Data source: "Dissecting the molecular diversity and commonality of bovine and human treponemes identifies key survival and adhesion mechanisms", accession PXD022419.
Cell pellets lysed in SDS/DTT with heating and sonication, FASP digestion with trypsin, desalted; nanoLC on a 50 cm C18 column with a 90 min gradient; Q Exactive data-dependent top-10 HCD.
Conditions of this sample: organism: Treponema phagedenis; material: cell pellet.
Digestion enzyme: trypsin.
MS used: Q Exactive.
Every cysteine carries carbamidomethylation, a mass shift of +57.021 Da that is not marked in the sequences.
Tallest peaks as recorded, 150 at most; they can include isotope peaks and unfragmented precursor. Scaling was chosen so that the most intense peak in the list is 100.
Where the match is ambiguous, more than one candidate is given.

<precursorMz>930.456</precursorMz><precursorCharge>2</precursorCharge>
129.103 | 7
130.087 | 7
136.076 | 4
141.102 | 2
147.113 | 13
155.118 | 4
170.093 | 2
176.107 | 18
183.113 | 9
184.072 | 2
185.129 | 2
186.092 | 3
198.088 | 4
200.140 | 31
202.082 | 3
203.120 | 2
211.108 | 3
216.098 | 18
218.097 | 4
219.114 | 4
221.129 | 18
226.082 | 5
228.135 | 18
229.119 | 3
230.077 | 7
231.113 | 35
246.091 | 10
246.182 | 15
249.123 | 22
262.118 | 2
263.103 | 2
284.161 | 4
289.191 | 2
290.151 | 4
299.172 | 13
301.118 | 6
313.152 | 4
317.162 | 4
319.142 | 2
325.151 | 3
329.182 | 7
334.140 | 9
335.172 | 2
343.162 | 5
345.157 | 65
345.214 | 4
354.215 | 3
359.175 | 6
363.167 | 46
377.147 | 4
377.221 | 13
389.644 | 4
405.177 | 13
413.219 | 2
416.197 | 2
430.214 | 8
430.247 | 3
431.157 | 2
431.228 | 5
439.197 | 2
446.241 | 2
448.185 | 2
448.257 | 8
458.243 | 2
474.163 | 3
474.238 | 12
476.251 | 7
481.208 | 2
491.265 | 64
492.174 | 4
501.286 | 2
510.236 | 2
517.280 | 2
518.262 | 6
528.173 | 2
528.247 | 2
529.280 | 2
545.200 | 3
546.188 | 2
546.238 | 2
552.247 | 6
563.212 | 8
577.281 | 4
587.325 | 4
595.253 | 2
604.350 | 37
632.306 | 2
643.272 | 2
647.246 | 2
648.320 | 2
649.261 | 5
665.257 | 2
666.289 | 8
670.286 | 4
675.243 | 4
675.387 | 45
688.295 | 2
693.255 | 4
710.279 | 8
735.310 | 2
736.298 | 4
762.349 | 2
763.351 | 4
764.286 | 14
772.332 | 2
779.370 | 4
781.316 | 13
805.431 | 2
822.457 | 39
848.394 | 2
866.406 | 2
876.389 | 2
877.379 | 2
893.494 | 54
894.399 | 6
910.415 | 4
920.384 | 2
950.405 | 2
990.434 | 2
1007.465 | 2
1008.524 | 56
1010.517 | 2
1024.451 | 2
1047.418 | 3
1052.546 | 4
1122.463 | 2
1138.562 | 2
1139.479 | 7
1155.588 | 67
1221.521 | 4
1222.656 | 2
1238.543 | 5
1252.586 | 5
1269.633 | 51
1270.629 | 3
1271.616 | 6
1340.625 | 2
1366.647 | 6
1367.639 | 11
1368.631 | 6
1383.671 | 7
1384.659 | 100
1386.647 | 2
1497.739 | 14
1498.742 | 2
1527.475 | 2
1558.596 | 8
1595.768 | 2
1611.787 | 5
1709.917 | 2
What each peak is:
y1 +K 147.113
y2 +V 246.182
y3 +M 377.221
y4 +N 491.265
y5 +I 604.350
y6 +A 675.387
y7 +F 822.457
y8 +A 893.494
y9 +D 1008.524
y10 +F 1155.588
y11 +N 1269.633
y12 +N[Deamidated] 1384.659
y13 +L 1497.739
y14 +N 1611.787
b2 +FT 249.123
b3 +N 363.167
b4 +L 476.251
y1-H2O 129.103
y1-NH3 130.087
y4-NH3 474.238
y5-NH3 587.325
y7-NH3 805.431
y10-NH3 1138.562
y12-H2O 1366.647
y12-NH3 1367.639
b2-H2O 231.113
b3-H2O 345.157
b4-H2O 458.243
b6-NH3 688.295
b11-H2O 1238.543
a2 221.129
a3 335.172
a4 448.257
int AI 185.129
int TN-H2O 198.088
int NL-CO 200.140
int N[Deamidated]N-CO 202.082
int TN 216.098
int NM-CO 218.097
int AF 219.114
int NL 228.135
int LN[Deamidated] 229.119
int N[Deamidated]N 230.077
int NM 246.091
int NF 262.118
int FD 263.103
int AFA 290.151
int AIN 299.172
int TNL 329.182
int FDA 334.140
int NLN[Deamidated] 343.162
int INM 359.175
int N[Deamidated]NF 377.147
int DAFA 405.177
int AINM 430.214
int FAIN 446.241
int NFDA 448.185
int FDAF 481.208
int N[Deamidated]NFD 492.174
y11 iso1 1270.629
y12-NH3 iso1 1368.631
y13 iso1 1498.742
Proposed peptide: FTNLN[Deamidated]NFDAFAINMVK (almost certain, 98%)
Modifications: deamidation on N5; Calculated monoisotopic mass: 1858.8924 Da; Explained intensity: 76%; Backbone bonds with an ion: 14 of 15; Residues the ladder does not order: F1-T2